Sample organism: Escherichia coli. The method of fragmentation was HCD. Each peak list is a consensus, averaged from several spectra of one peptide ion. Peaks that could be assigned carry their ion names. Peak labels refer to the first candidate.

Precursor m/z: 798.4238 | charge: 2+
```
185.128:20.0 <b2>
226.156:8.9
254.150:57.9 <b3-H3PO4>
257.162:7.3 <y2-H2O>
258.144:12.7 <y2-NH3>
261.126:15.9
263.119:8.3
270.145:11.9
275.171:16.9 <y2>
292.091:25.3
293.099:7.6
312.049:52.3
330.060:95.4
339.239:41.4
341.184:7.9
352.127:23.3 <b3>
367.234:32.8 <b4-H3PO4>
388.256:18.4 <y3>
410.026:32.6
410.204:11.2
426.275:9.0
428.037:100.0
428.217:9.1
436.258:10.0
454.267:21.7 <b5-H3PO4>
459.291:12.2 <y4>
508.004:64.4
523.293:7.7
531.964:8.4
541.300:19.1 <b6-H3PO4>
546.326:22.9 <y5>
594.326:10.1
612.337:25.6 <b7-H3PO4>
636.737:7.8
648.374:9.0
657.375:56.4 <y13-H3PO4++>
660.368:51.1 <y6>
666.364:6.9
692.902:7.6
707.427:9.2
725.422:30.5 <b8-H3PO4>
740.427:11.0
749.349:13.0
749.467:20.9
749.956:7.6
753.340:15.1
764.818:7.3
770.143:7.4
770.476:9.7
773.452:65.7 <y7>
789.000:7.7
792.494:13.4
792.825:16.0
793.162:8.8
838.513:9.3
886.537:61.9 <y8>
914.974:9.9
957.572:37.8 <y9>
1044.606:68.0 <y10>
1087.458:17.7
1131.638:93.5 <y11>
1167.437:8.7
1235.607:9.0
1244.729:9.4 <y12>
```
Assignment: LAS(ph)LSSALLNSALQK
Chance of being right: 0.99
PTMs: phosphorylation on S3
Share of listed intensity explained: 50%